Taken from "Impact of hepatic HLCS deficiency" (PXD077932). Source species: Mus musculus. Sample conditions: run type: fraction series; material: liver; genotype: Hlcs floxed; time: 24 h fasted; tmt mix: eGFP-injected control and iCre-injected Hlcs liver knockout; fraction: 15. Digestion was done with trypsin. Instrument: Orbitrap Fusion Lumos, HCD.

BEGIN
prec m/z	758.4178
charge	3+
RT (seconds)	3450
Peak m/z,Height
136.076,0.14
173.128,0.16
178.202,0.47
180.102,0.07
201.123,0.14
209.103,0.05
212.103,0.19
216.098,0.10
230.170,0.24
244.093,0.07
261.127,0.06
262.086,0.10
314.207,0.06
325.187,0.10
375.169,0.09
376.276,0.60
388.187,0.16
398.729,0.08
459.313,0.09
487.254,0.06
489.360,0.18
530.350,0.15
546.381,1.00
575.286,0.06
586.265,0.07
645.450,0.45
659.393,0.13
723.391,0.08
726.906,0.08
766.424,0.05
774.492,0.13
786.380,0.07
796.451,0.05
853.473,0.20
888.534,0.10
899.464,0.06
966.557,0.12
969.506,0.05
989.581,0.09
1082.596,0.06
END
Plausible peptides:
* TVLM[+15.9949]NPNIASVQTNEVGLK[+229.1629]: 0.99
Modified residues: oxidation on M4 and a TMT 6/10/11-plex tag on K19
Formula: C95[13C]4H170N25[15N]O32S
Monoisotopic mass: 2272.2300 Da
Precursor mass error: +0.7 ppm
Matched intensity: 65%
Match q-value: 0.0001
Source protein: Carbamoyl-phosphate synthase [ammonia], mitochondrial (Cps1, Q8C196)
Residues: 459-477
Species: Mus musculus
Order not fixed by the main ion series: T1-V2, M4-N5, P6-N7, A9-Q12
Peak assignments:
y(1) +K[+229.1629]: 376.276
y(2) +L: 489.360
y(3) +G: 546.381
y(4) +V: 645.450
y(5) +E: 774.492
y(6) +N: 888.534
y(7) +T: 989.581
b(2) +TV: 201.123
b(3) +L: 314.207
b(5) +M[+15.9949]N: 575.286
b(7) +PN: 786.380
b(8) +I: 899.464
a(2): 173.128
int NP: 212.103
int TN: 216.098
int NE: 244.093
int LM[+15.9949]: 261.127
int M[+15.9949]N: 262.086
int PNI: 325.187
int LM[+15.9949]N: 375.169
intact tag: 230.170